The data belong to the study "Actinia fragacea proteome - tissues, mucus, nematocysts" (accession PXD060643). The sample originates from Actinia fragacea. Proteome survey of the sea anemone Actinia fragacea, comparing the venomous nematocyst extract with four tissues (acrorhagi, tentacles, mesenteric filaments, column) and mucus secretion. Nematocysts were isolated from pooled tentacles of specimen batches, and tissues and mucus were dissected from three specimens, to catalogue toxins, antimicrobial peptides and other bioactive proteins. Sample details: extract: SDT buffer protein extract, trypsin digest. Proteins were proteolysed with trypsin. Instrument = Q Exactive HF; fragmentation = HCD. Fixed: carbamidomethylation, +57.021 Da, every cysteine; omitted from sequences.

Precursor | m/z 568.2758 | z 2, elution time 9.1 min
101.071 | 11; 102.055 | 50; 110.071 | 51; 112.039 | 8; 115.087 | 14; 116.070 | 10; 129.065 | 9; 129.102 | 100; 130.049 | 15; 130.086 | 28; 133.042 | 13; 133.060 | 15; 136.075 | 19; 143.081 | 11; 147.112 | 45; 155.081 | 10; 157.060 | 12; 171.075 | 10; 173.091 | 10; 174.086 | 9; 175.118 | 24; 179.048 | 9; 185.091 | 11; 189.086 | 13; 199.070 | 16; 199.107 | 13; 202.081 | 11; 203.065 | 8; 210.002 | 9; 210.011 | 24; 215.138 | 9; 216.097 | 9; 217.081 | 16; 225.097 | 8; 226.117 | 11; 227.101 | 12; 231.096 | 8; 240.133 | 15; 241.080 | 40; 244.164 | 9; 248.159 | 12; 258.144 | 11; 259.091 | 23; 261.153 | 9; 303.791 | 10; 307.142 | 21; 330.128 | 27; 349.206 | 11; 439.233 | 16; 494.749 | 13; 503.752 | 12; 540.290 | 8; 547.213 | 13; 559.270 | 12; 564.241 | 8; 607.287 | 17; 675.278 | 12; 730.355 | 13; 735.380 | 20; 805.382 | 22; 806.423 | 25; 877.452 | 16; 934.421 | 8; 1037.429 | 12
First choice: (+42.01)-SEAAKEETTK (99%)
Modified residues: acetylation on the N-terminus; Mass error: -3.0 ppm; Explained intensity: 46%; Bonds covered: 8 of 9; From protein: Dynein heavy chain 5, axonemal-like (LOC116307307, A0A6P8J1I2); Order not fixed by the main ion series: none
What each peak is: 129.10 -> y1-H2O, 102.06 -> a1, 147.11 -> y1, 241.08 -> b2-H2O, 130.09 -> y1-NH3, 330.13 -> b3, 806.42 -> y7, 259.09 -> b2, 735.38 -> y6, 607.29 -> y5, 439.23 -> y8²⁺, 877.45 -> y8, 130.05 -> b1, 494.75 -> y9-H2O²⁺, 503.75 -> y9²⁺, 248.16 -> y2, 559.27 -> prec-H2O²⁺, 349.21 -> y3, 231.10 -> a2